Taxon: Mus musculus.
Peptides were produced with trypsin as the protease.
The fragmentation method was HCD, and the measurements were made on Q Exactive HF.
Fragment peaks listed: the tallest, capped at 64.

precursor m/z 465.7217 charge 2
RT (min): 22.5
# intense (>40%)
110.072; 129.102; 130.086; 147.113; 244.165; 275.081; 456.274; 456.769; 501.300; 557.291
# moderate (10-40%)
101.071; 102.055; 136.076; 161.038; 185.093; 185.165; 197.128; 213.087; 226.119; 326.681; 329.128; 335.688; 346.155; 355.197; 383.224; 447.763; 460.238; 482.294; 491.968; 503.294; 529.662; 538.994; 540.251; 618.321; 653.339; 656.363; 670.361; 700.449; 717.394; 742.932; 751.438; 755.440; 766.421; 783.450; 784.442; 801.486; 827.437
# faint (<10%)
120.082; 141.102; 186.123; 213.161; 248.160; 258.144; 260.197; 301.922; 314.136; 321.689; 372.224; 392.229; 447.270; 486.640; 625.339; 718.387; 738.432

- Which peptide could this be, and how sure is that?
  CGNVPSEPK [high]

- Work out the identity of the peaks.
  102.055: immonium E | 129.102: y1-H2O | 130.086: y1-NH3 | 147.113: y1 | 161.038: b2 | 244.165: y2 | 275.081: b3 | 314.136: int PSE | 355.197: y3-H2O | 460.238: y4 | 557.291: y5 | 656.363: y6

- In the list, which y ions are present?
  y1, y2, y4, y5 and y6.

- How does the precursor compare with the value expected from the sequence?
  Against the calculated m/z of 465.7211, the error is +1.3 ppm.